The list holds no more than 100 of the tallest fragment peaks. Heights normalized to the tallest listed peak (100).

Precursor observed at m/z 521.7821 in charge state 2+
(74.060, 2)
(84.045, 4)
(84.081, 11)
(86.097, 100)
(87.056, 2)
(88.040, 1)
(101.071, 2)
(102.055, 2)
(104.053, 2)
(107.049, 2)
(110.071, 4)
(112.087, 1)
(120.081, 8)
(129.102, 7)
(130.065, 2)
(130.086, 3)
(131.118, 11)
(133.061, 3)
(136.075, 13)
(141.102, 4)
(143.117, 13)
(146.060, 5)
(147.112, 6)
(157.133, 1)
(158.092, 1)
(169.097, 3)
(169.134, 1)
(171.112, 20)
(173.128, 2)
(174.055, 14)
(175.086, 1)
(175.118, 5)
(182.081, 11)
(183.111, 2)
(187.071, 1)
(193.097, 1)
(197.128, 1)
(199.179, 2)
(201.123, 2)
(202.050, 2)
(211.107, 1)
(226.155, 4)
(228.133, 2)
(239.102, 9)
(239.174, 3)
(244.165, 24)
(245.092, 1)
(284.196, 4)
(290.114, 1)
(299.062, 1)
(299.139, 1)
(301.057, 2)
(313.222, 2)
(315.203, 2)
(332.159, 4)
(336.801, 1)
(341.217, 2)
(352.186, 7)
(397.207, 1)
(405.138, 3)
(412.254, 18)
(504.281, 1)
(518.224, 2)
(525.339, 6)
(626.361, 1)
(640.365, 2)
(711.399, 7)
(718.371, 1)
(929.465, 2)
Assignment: IW(+31.99)ADIPAPK
Estimated confidence: strong, 90%
Modifications: dioxidation on W2; Error: +0.1 ppm; Explained intensity: 54%; Bond coverage: 8 of 8; Source protein: Alpha-aminoadipic semialdehyde dehydrogenase (ALDH7A1, P49419); Position in protein: 101-109; Species: Homo sapiens; Order not fixed by the main ion series: none
Peak assignments: 86.097 (imm(L/I)) | 244.165 (y2) | 412.254 (y4) | 84.081 (imm(K-NH3)) | 711.399 (y7) | 129.102 (y1-H2O) | 147.112 (y1) | 525.339 (y5) | 332.159 (b2) | 141.102 (int(PA-CO)) | 226.155 (y2-H2O) | 130.086 (y1-NH3) | 405.138 (int(W(+31.99)AD)) | 169.097 (int(PA)) | 640.365 (y6) | 518.224 (b4) | 929.465 (y8) | 315.203 (y3) | 88.040 (imm(D)) | 397.207 (int(ADIP)) | 187.071 (int(AD)) | 290.114 (int(W(+31.99)A))

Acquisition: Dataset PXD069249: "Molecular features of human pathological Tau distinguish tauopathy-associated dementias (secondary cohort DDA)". The sample was sourced from Homo sapiens. The protease used was trypsin. Acquired on Q Exactive HF with HCD.